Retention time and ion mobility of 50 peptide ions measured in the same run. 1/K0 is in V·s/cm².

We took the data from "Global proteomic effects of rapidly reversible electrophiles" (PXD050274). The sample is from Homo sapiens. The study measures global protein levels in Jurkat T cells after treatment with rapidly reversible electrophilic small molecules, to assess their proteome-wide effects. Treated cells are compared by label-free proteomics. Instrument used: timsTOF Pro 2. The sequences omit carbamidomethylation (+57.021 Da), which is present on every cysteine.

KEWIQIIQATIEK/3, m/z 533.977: 41.4 min, 1/K0 0.784
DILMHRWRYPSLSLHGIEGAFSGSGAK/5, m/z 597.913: 38.4 min, 1/K0 0.897
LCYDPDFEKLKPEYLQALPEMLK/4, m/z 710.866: 43.9 min, 1/K0 1.017
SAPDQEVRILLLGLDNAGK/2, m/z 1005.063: 44.3 min, 1/K0 1.199
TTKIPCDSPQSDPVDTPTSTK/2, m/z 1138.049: 22.0 min, 1/K0 1.184
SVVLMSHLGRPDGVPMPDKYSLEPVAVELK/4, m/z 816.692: 38.4 min, 1/K0 1.083
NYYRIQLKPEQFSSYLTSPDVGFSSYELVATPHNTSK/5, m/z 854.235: 41.1 min, 1/K0 1.054
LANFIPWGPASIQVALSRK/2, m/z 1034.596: 45.0 min, 1/K0 1.210
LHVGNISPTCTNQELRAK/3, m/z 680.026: 23.6 min, 1/K0 0.925
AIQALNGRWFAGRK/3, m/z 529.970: 28.0 min, 1/K0 0.812
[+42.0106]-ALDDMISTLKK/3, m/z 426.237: 31.1 min, 1/K0 0.735
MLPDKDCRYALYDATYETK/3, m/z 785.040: 28.1 min, 1/K0 0.924
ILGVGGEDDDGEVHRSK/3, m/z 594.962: 21.0 min, 1/K0 0.864
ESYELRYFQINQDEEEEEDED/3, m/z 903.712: 36.5 min, 1/K0 0.944
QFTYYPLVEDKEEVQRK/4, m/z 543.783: 29.2 min, 1/K0 0.822
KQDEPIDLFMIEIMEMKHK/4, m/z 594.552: 43.7 min, 1/K0 0.829
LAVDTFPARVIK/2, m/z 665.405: 30.8 min, 1/K0 1.007
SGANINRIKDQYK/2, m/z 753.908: 18.4 min, 1/K0 1.006
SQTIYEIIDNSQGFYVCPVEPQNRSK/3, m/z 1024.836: 40.7 min, 1/K0 0.985
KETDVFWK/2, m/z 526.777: 26.1 min, 1/K0 0.840
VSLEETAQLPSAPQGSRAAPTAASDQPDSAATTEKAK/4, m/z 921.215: 26.7 min, 1/K0 1.093
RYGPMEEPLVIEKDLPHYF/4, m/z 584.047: 40.9 min, 1/K0 0.854
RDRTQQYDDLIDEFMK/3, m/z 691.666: 38.5 min, 1/K0 0.871
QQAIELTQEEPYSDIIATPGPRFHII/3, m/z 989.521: 43.3 min, 1/K0 1.136
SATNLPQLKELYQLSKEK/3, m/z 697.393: 34.4 min, 1/K0 0.941
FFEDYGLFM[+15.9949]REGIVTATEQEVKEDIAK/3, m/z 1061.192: 43.4 min, 1/K0 1.239
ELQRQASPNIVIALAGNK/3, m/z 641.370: 33.3 min, 1/K0 0.939
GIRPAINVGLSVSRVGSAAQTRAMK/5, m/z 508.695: 29.0 min, 1/K0 0.848
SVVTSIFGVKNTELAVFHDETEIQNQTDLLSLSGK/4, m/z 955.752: 46.1 min, 1/K0 1.140
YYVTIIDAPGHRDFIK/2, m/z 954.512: 31.8 min, 1/K0 1.185
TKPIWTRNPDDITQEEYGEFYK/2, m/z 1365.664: 32.8 min, 1/K0 1.269
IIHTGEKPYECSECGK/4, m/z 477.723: 16.6 min, 1/K0 0.775
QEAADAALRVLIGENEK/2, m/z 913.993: 36.6 min, 1/K0 1.144
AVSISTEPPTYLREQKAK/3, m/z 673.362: 25.1 min, 1/K0 0.897
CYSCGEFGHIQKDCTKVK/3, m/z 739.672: 20.0 min, 1/K0 0.933
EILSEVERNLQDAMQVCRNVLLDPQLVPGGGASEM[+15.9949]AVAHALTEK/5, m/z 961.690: 50.4 min, 1/K0 1.142
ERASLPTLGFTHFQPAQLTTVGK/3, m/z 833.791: 37.7 min, 1/K0 0.973
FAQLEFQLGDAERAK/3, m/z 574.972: 33.8 min, 1/K0 0.880
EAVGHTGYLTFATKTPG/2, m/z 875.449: 29.1 min, 1/K0 1.107
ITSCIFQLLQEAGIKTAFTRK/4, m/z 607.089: 45.7 min, 1/K0 0.829
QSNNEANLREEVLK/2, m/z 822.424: 23.5 min, 1/K0 1.056
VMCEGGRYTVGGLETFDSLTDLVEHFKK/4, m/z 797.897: 45.1 min, 1/K0 0.971
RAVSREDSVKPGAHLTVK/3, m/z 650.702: 16.1 min, 1/K0 0.905
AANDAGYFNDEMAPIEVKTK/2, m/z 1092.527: 32.4 min, 1/K0 1.244
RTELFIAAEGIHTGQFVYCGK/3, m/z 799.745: 35.0 min, 1/K0 1.064
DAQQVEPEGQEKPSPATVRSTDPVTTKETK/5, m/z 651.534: 20.5 min, 1/K0 0.944
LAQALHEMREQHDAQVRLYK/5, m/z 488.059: 22.8 min, 1/K0 0.831
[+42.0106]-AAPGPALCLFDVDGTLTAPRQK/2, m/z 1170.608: 45.6 min, 1/K0 1.273
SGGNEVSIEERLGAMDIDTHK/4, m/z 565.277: 31.2 min, 1/K0 0.825
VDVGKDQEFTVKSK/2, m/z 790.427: 20.0 min, 1/K0 1.055